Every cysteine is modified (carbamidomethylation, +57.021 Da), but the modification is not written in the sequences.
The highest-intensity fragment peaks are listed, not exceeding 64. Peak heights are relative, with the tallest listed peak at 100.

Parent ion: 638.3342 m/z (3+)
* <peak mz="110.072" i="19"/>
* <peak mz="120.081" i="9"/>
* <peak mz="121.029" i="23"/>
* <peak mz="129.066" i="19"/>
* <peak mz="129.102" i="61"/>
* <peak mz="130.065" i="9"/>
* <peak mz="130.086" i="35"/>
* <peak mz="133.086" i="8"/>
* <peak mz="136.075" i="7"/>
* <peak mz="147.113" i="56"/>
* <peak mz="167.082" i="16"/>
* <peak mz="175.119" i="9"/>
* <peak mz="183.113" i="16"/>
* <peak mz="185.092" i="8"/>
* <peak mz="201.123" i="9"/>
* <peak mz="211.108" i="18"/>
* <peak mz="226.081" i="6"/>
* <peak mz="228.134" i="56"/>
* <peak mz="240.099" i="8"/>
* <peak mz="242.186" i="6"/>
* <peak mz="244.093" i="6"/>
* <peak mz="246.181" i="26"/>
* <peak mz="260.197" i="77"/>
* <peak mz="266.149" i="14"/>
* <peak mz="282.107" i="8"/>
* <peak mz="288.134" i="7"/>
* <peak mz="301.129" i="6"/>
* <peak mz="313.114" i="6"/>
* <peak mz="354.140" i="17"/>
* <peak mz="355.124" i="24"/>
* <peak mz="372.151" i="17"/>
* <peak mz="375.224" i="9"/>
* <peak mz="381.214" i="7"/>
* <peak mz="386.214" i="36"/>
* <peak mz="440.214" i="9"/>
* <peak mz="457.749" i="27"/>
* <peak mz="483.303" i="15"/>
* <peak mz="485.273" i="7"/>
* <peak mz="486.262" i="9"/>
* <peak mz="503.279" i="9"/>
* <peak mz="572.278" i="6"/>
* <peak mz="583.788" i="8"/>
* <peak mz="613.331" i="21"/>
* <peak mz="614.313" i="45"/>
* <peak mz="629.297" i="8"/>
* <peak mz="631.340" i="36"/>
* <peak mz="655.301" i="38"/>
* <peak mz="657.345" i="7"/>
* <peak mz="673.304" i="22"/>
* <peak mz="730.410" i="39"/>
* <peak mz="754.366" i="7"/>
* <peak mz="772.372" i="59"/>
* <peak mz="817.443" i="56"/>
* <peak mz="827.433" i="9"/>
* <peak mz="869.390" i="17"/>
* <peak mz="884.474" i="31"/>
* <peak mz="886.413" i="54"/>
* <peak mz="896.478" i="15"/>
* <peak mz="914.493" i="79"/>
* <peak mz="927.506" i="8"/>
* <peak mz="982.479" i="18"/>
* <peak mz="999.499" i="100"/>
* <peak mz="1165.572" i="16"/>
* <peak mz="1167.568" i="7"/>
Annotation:
ion	m/z
a1	129.102
y1-NH3	130.086
y1	147.113
int PS-H2O	167.082
int PS	185.092
int VQ	228.134
a2	242.186
int QD	244.093
y2	260.197
int TW	288.134
int WN	301.129
int QQD	372.151
y3	375.224
y8(2+)	457.749
b4	483.303
y4-H2O	485.273
y4	503.279
b10-NH3(2+)	583.788
y5-H2O	613.331
y5-NH3	614.313
y5	631.340
int PSVQQD	655.301
y6	730.410
y7	817.443
b7	884.474
y8-H2O	896.478
y8	914.493
b8-NH3	982.479
b8	999.499
b10-H2O	1165.572
Interpretation: (carb)-LIGRTWNDPSVQQDIK [0.99]
PTMs: carbamylation on the N-terminus
Protein match: Endoplasmic reticulum chaperone BiP (HSPA5, P11021)
Precursor neutral mass: 1911.981 Da
Stretches of unproven order: L1-R4, T5-N7

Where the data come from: The sample under study is from Homo sapiens. Proteolytic enzyme: trypsin. Fragmented using HCD.